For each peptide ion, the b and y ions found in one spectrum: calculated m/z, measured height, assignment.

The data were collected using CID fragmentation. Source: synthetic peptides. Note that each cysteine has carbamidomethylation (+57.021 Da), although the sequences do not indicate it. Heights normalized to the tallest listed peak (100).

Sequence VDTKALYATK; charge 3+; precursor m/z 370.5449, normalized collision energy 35
147.113 (1%) y1
160.102 (1%) y3++
215.103 (8%) b2
241.634 (3%) y4++
248.160 (1%) y2
258.145 (1%) b5++
298.176 (1%) y5++
314.687 (3%) b6++
316.150 (1%) b3
319.198 (6%) y3
333.695 (1%) y6++
396.219 (1%) b7++
397.742 (2%) y7++
444.245 (1%) b4
448.266 (61%) y8++
482.261 (8%) y4
505.779 (100%) y9++
515.282 (1%) b5
595.345 (1%) y5
628.366 (2%) b6
666.382 (3%) y6
791.430 (1%) b7
794.477 (1%) y7
862.467 (1%) b8

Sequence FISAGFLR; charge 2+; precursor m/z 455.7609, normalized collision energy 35
175.119 (1%) y1
261.160 (33%) b2
288.203 (1%) y2
325.685 (1%) y6++
348.192 (4%) b3
382.227 (1%) y7++
419.229 (3%) b4
435.271 (2%) y3
476.250 (1%) b5
492.293 (10%) y4
563.330 (5%) y5
623.319 (1%) b6
650.362 (100%) y6
736.403 (1%) b7
763.446 (1%) y7

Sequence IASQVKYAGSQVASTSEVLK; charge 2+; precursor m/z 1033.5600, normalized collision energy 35
359.265 (3%) y3
400.219 (4%) b4
488.308 (3%) y4
499.287 (17%) b5
503.272 (1%) b10++
531.295 (1%) y10++
567.301 (1%) b11++
575.340 (10%) y5
603.322 (1%) y12++
616.835 (2%) b12++
627.382 (6%) b6
652.354 (3%) b13++
676.388 (6%) y6
720.372 (1%) y14++
746.394 (2%) b15++
763.420 (27%) y7
784.420 (16%) y15++
789.910 (1%) b16++
790.446 (27%) b7
834.457 (51%) y8
854.431 (4%) b17++
861.483 (38%) b8
897.983 (5%) y17++
903.965 (3%) b18++
918.504 (15%) b9
933.525 (20%) y9
960.507 (4%) b19++
977.018 (6%) y19++
1005.536 (7%) b10
1061.584 (8%) y10
1133.595 (9%) b11
1148.616 (19%) y11
1205.637 (86%) y12
1232.663 (17%) b12
1276.674 (79%) y13
1303.700 (18%) b13
1390.733 (6%) b14
1439.738 (100%) y14
1491.780 (5%) b15
1567.833 (36%) y15
1578.812 (2%) b16
1666.901 (7%) y16
1707.855 (6%) b17
1794.960 (1%) y17
1806.923 (6%) b18
1881.992 (1%) y18
1920.007 (2%) b19

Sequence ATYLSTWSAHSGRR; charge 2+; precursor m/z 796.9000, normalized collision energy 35
331.220 (4%) y2
336.155 (20%) b3
385.704 (5%) y7++
388.242 (9%) y3
449.239 (19%) b4
475.274 (20%) y4
478.744 (15%) y8++
529.268 (15%) y9++
536.271 (11%) b5
572.784 (18%) y10++
603.283 (50%) b11++
612.332 (100%) y5
629.326 (29%) y11++
637.319 (9%) b6
683.370 (23%) y6
709.844 (28%) b13++
710.858 (59%) y12++
761.381 (47%) y13++
770.402 (73%) y7
823.398 (5%) b7
910.430 (4%) b8
956.481 (18%) y8
981.468 (3%) b9
1057.529 (11%) y9
1118.526 (20%) b10
1144.561 (20%) y10
1205.559 (11%) b11
1257.645 (5%) y11
1262.580 (3%) b12
1418.681 (100%) b13
1420.708 (5%) y12